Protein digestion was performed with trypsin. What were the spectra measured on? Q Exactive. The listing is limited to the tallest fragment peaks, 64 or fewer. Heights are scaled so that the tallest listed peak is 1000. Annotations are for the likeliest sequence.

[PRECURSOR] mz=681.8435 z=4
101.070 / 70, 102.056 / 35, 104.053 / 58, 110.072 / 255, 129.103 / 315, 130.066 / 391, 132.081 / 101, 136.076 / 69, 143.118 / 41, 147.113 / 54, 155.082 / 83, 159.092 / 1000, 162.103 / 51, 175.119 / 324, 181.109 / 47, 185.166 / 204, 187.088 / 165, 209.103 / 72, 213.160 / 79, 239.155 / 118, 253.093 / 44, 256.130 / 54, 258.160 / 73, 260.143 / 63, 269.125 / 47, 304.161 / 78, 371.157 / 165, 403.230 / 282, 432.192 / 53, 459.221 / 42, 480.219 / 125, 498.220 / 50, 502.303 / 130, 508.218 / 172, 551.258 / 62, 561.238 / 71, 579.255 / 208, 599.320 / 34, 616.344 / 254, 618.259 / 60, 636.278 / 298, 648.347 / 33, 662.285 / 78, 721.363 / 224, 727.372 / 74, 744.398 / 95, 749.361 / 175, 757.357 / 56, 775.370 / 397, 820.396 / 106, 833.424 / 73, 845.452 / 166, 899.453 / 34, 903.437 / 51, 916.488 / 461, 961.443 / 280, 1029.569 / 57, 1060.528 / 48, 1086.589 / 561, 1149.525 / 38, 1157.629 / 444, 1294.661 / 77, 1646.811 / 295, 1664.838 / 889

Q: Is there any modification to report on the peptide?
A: None.

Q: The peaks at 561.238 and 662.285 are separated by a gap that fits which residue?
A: The spacing of 101.047 matches threonine (T), whose residue mass is 101.048.

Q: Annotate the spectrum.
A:
175.119	y1 +R
304.161	y2 +E
403.230	y3 +V
502.303	y4 +V
616.344	y5 +N
744.398	y6 +Q
845.452	y7 +T
916.488	y8 +A
1029.569	y9 +I
1086.589	y10 +G
1157.629	y11 +A
1664.838	y16
260.143	b2 +MK
432.192	b4 +GD
561.238	b5 +E
662.285	b6 +T
775.370	b7 +L
961.443	b8 +W
1060.528	b9 +V
599.320	y5-NH3
727.372	y6-NH3
899.453	y8-NH3
1646.811	y16-H2O
757.357	b7-H2O
155.082	internal-PG
181.109	internal-HA-CO
209.103	internal-HA
253.093	internal-DH
256.130	internal-PGT
371.157	internal-PGTD
508.218	internal-PGTDH
579.255	internal-PGTDHA
101.070	imm Q
102.056	imm E
104.053	imm M
110.072	imm H
159.092	imm W

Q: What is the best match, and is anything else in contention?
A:
1. MKGDETLWVPGTDHAGIATQNVVER (confidence 99%)